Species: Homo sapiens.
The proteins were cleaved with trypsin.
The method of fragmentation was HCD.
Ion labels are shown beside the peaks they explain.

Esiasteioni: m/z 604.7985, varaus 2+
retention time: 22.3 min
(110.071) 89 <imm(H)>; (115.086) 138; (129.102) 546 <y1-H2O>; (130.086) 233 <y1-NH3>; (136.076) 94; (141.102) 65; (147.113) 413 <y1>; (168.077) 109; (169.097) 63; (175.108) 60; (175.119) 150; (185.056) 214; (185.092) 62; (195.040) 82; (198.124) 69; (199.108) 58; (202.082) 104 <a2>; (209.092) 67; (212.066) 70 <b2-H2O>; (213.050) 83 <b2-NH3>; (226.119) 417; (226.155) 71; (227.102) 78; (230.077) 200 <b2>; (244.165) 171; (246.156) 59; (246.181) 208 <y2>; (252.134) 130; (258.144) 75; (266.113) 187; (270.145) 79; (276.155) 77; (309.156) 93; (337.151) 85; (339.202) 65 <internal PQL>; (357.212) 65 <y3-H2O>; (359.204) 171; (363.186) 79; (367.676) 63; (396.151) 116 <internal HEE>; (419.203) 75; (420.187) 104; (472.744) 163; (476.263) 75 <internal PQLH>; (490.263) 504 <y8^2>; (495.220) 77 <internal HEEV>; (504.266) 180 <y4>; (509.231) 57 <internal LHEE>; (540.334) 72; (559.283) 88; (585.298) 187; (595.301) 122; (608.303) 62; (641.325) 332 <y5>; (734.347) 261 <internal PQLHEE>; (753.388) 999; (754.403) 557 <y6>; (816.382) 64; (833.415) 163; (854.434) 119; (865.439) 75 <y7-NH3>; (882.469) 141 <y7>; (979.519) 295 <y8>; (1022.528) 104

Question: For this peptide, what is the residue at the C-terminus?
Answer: Residue: lysine (K).

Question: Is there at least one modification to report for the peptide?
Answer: No, nothing to report.

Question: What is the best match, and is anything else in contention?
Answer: DNPQLHEEVK
Posterior probability: 0.99

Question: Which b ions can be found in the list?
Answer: b2.

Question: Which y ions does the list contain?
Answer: y1, y2, y4, y5, y6, y7 and y8.